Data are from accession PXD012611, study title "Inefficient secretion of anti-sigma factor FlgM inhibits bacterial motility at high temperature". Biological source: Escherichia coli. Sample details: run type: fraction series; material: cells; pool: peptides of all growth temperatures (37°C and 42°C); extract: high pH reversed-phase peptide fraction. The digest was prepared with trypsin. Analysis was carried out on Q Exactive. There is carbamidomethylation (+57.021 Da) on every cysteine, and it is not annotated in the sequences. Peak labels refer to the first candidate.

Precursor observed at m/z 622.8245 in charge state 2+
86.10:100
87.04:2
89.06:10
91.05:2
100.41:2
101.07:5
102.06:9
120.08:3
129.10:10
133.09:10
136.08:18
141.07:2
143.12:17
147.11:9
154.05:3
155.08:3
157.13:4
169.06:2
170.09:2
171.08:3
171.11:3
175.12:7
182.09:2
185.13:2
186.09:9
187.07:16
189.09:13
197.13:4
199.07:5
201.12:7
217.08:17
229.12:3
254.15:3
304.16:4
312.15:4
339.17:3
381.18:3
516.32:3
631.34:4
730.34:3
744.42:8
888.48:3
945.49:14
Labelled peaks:
y1: 175.12
y2: 304.16
y4: 516.32
y5: 631.34
y6: 744.42
y8: 888.48
y9: 945.49
b2: 187.07
b2-H2O: 169.06
b4-H2O: 339.17
a1: 102.06
int. GL-CO: 143.12
int. GL: 171.11
int. SL: 201.12
int. LD: 229.12
imm L/I: 86.10
First choice: EGLGGSLDLVER
Confidence: secure, 99%
Modifications: none; Monoisotopic mass: 1243.6408 Da; Precursor mass error: -5.1 ppm; Matched intensity: 57%; Cleavages seen: 8 of 11; From protein: Glycogen debranching enzyme (glgX, P15067); Precursor neutral mass: 1243.634 Da